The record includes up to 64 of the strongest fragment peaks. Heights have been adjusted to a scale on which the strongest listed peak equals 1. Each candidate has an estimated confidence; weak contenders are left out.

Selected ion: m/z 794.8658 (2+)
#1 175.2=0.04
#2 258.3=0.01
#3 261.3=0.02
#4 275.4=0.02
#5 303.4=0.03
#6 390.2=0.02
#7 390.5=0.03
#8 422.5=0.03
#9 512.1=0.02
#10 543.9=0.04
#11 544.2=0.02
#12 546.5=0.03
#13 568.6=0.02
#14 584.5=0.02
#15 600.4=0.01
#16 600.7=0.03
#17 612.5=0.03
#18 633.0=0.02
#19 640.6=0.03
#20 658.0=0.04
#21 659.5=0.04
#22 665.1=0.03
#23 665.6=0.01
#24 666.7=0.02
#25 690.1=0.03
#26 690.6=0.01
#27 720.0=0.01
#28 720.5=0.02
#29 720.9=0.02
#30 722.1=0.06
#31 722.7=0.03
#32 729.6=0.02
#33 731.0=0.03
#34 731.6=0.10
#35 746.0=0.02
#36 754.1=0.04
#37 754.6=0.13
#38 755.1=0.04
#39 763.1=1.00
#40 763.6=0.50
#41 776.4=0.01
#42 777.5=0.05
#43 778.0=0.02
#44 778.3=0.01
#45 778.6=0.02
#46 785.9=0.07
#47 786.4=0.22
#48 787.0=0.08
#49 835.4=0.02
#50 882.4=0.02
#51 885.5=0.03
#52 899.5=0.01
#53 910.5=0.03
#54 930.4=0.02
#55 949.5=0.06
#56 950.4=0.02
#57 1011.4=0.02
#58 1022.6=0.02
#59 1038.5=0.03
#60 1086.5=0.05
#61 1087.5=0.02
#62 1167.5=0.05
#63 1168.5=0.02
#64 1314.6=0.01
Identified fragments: 754.6 is b6, 785.9 is precursor-18^2, 949.5 is y7, 1086.5 is y8, 175.2 is y1, 543.9 is y8^2, 665.1 is y10^2, 303.4 is y2, 835.4 is y6, 261.3 is b2, 950.4 is y7 13C, 882.4 is b7, 1087.5 is y8 13C
Top hit: MEELHNQEM(ox)QKR (prob. 99%)
Theoretical neutral mass: 1587.7134 Da; Share of listed intensity explained: 15%; Cleavages seen: 7 of 11; Protein match: Splicing factor, proline- and glutamine-rich (SFPQ, P23246); Species: Homo sapiens; Observed mass: 1587.717 Da

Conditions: Source organism: Homo sapiens. The protein sample was treated with trypsin for digestion. MS/MS on Orbitrap Fusion Lumos, fragmentation by HCD. Fragment m/z values are accurate only to about 0.5.